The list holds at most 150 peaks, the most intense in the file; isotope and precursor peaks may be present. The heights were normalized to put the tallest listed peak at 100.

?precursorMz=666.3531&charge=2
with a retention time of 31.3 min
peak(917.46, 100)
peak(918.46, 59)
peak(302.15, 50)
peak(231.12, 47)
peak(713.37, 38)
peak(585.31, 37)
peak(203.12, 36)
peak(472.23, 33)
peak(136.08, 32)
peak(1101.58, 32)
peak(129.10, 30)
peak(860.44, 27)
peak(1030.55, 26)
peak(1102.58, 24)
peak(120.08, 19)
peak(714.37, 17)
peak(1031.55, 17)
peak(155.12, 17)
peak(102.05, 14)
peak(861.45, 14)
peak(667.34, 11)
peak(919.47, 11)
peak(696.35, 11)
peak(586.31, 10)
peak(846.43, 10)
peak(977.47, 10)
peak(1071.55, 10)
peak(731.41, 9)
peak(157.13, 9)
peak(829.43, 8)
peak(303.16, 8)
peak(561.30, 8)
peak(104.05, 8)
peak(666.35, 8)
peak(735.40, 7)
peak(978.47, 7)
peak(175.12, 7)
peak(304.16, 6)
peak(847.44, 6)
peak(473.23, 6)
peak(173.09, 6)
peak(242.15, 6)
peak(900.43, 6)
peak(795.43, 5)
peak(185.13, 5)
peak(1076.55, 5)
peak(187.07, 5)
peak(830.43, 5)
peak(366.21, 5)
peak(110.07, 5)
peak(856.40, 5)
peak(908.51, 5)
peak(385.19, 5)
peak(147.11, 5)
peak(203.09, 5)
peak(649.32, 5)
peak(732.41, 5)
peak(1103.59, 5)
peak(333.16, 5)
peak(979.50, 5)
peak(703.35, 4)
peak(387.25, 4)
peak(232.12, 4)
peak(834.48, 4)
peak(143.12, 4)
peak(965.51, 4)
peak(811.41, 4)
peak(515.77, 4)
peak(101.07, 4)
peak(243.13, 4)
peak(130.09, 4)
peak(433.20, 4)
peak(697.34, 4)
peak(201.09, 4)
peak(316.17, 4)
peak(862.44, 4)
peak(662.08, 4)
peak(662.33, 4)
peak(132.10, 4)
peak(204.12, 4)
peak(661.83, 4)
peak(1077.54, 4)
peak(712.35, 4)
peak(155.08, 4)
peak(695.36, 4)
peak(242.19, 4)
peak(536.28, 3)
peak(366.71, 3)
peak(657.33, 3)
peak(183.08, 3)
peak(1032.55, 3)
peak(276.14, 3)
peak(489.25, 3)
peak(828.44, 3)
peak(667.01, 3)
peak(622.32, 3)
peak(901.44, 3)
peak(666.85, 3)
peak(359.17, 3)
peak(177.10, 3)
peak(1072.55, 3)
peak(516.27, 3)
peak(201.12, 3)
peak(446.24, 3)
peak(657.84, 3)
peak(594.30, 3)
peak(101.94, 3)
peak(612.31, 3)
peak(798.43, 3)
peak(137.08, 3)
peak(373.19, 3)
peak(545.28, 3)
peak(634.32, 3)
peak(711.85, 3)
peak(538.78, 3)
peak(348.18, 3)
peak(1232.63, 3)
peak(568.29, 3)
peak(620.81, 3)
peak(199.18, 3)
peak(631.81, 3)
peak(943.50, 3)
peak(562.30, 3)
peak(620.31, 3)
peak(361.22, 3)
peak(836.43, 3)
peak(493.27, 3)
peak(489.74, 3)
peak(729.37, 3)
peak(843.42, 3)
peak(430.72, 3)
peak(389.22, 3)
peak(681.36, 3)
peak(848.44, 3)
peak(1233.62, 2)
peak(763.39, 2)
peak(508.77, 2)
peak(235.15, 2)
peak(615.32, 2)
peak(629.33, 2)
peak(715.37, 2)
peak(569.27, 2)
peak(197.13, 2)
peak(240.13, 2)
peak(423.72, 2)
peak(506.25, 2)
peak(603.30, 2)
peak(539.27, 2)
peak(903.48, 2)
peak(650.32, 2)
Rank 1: VMALGFQLSH[+15.9949]GR
Reliability: 0.75
Alternative assignments: something else (0.25)
Peaks accounted for:
Imm-Q	101.07
Imm-M	104.05
Imm-H	110.07
Imm-F	120.08
int(AL-CO)	157.13
y1	175.12
int(AL)	185.13
int(LS)	201.12
int(MA)	203.09
a2	203.12
a2 13C	204.12
b2	231.12
b2 13C	232.12
int(QL)	242.15
int(FQ)	276.14
b3	302.15
b3 13C	303.16
int(MAL)	316.17
int(GFQ)	333.16
y6-H2O^2	348.18
int(MALG)	373.19
y3	385.19
int(FQL)	389.22
y7^2	430.72
int(LGFQ)	446.24
y4	472.23
y4 13C	473.23
y9^2	515.77
y9^2 13C	516.27
y5-NH3	568.29
y5	585.31
y5 13C	586.31
precursor^2	666.35
precursor^2 13C	666.85
y6-H2O	695.36
y6-NH3	696.35
y6	713.37
y6 13C	714.37
y7-NH3	843.42
y7	860.44
y7 13C	861.45
y8-NH3	900.43
y8-NH3 13C	901.44
y8	917.46
y8 13C	918.46
y8 13C2	919.47
y9	1030.55
y9 13C	1031.55
y9 13C2	1032.55
y10	1101.58
y10 13C	1102.58
y10 13C2	1103.59
y11	1232.63

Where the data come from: The study covers Nitratidesulfovibrio vulgaris str. Hildenborough and Methanococcus maripaludis S2. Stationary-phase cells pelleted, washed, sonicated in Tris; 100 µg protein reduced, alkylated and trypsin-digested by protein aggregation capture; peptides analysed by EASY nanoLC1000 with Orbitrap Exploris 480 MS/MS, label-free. Recorded for this sample: treatment: monoculture; material: whole cells; medium: CCMA medium, anaerobic, 37 °C; time: stationary phase. The proteins had been digested by trypsin. MS/MS on Orbitrap Exploris 480, fragmentation by HCD.